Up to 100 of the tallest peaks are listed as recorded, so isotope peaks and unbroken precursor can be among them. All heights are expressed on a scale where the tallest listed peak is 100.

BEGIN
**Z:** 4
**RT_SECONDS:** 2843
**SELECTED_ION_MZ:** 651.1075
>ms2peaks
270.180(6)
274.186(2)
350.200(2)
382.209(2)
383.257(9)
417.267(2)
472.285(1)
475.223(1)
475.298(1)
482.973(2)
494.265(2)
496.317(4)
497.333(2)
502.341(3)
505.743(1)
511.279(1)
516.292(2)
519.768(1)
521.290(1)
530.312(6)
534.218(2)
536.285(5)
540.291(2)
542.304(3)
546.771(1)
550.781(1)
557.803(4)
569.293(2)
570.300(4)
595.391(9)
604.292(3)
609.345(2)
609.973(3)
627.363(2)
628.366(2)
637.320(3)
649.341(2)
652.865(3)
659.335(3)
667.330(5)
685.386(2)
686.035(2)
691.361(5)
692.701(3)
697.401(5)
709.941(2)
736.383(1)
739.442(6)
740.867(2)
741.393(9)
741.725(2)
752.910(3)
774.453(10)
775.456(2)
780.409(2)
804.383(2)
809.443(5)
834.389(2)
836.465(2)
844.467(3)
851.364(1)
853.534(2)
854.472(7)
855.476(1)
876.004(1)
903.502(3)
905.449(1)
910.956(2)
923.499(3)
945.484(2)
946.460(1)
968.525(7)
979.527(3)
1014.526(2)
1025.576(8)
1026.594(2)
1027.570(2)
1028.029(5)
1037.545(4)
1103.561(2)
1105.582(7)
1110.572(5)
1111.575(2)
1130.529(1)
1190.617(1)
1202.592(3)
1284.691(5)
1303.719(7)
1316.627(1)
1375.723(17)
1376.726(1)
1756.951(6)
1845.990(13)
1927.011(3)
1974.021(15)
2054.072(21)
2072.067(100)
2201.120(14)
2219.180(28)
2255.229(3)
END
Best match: GVILFPETQLKPYFNDGSVIHVK
Match probability: 0.90
Modified residues: none; Formula: C123H189N29O33; Matched intensity: 54%; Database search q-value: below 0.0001; Species: Flavobacterium johnsoniae; Measured neutral mass: 2600.401 Da; Order not shown by the fragments: G1-I3, P6-E7, T8-K11, P12-F14, G17-S18, H21-K23
Peaks accounted for: 496.317 is y4, 595.391 is y5, 739.442 is y7, 854.472 is y8, 968.525 is y9, 1375.723 is y12, 1845.990 is y16, 923.499 is y16(2+), 2072.067 is y18, 691.361 is y18(3+), 270.180 is b3, 383.257 is b4, 2219.180 is b20, 836.465 is y8-H2O, 2054.072 is y18-H2O, 1028.029 is y18-NH3(2+), 2201.120 is b20-H2O, 536.285 is internal-KPYF, 569.293 is internal-PETQL, 855.476 is y8 M+1, 1376.726 is y12 M+1

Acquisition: The analysed material came from Flavobacterium johnsoniae. The enzyme used for digestion was trypsin. Measurements were performed with timsTOF Pro as the instrument.